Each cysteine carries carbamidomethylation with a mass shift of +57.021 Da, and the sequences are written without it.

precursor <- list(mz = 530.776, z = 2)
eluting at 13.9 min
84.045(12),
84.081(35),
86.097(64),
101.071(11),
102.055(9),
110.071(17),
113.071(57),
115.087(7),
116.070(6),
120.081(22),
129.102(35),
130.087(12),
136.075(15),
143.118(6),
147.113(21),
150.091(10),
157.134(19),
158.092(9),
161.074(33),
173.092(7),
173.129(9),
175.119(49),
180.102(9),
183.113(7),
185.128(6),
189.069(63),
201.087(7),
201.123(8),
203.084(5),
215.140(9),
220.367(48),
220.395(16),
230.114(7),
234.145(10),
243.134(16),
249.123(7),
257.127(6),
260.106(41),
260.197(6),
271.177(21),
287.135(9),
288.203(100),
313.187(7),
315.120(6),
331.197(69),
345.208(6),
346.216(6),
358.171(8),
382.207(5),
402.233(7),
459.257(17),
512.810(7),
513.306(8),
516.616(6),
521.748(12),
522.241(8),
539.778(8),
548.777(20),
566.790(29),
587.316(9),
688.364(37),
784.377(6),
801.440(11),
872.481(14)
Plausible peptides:
1) GMAITQGAPSK 0.99
Modifications: none
Intensity explained: 45%
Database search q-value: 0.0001
Source protein: Uncharacterized protein RSN1 (RSN1, Q03516)
Protein positions: 461-471
Taxon: Saccharomyces cerevisiae
Stretches of unproven order: G1-M2
Matched peaks: 331.197 [y3], 86.097 [immonium L/I], 189.069 [b2], 260.106 [b3], 688.364 [y7], 84.081 [immonium K-17], 129.102 [y1-18], 161.074 [a2], 147.113 [y1], 459.257 [y5], 872.481 [y9], 130.087 [y1-17], 84.045 [immonium Q-17], 801.440 [y8], 101.071 [immonium Q], 234.145 [y2], 287.135 [int. TQG], 587.316 [y6], 358.171 [int. TQGA], 313.187 [y3-18], 402.233 [y4]

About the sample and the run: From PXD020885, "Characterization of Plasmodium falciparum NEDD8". The sample was prepared from Saccharomyces cerevisiae. The peptides result from digestion with trypsin. The mass spectrometer used was Q Exactive HF, with HCD as the fragmentation method.